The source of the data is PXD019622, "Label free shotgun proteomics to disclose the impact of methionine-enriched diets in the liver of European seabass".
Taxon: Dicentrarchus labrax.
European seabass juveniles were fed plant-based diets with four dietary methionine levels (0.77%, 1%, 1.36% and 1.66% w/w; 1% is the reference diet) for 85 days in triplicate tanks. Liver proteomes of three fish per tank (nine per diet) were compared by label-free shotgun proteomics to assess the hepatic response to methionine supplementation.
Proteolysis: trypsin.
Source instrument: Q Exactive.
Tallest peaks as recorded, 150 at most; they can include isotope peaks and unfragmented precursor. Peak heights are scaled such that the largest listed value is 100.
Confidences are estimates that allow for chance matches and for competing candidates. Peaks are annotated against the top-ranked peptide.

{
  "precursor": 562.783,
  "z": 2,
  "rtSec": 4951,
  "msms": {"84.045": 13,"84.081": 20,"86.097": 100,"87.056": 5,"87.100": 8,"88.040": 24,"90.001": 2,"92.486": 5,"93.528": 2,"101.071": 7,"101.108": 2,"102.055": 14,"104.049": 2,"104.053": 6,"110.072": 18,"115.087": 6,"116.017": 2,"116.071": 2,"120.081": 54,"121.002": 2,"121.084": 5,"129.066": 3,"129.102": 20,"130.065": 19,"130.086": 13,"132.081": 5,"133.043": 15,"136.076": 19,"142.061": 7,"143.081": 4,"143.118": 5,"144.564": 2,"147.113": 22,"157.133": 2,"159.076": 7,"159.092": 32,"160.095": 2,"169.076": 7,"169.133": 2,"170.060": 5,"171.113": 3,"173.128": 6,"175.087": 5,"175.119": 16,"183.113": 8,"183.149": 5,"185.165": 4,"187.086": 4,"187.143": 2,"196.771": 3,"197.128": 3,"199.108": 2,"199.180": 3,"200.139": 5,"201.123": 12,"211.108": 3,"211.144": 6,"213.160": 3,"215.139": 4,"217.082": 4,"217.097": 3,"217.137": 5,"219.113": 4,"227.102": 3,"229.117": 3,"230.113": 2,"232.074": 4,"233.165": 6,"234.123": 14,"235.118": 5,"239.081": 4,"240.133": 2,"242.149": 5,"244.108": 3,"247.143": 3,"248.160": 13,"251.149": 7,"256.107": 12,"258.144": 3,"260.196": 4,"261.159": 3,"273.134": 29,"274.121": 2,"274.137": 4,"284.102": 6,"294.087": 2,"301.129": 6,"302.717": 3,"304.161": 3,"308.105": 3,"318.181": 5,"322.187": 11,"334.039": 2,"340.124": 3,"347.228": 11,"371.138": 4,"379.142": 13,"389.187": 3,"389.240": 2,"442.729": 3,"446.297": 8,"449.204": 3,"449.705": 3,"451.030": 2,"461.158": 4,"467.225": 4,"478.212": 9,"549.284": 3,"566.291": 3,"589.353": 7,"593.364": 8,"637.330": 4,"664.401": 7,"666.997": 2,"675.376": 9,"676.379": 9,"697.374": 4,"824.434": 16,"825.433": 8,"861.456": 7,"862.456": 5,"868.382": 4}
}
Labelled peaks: y1 at 147.113, y2 at 248.160, y3 at 347.228, y4 at 446.297, y5 at 593.364, y6 at 664.401, y7 at 824.434, b2 at 301.129, b3 at 461.158, y1-18 at 129.102, y1-17 at 130.086, y4-17^2 at 215.139, b2-17 at 284.102, a1 at 87.056, a2 at 273.134, internal AFV at 318.181, internal C(cam)AF at 379.142, internal C(cam)AFV at 478.212, Imm-K-17 at 84.081, Imm-K at 101.108, Imm-F at 120.081, Imm-C(cam) at 133.043, Imm-W at 159.092, Imm-F 13C at 121.084, Imm-W 13C at 160.095, a2 13C at 274.137, y7 13C at 825.433
Likeliest peptide: NWC(cam)AFVVTK (0.99)
Modified residues: carbamidomethylation on C3
Elemental formula: C52H77N13O13S
Protein: EMILIN-1 (LOC127351004, A0A8C4HRE7)